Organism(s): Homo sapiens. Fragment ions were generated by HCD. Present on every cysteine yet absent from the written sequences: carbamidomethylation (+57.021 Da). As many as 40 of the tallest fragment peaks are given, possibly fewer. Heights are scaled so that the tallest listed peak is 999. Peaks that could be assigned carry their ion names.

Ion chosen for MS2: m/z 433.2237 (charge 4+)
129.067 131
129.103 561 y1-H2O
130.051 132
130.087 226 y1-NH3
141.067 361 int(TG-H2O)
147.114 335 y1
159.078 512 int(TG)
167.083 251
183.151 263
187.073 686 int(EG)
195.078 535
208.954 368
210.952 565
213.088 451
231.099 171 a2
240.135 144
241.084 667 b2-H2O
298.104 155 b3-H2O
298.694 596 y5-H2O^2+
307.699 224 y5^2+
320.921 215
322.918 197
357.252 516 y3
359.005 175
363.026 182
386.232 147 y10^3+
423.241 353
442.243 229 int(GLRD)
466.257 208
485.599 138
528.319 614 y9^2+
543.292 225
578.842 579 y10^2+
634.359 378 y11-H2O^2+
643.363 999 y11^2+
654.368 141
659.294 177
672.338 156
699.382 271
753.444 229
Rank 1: EEGEETGLRDEKPIK (90%)
PTMs: none
Elemental formula: C72H120N20O29
Monoisotopic mass: 1728.8530 Da
Mass error: +7.3 ppm
Matched intensity: 59%
Backbone bonds with an ion: 6 of 14
Protein: Leucine-rich repeat flightless-interacting protein 1 (LRRFIP1, Q32MZ4)
Protein's organism: Homo sapiens
Observed mass: 1728.866 Da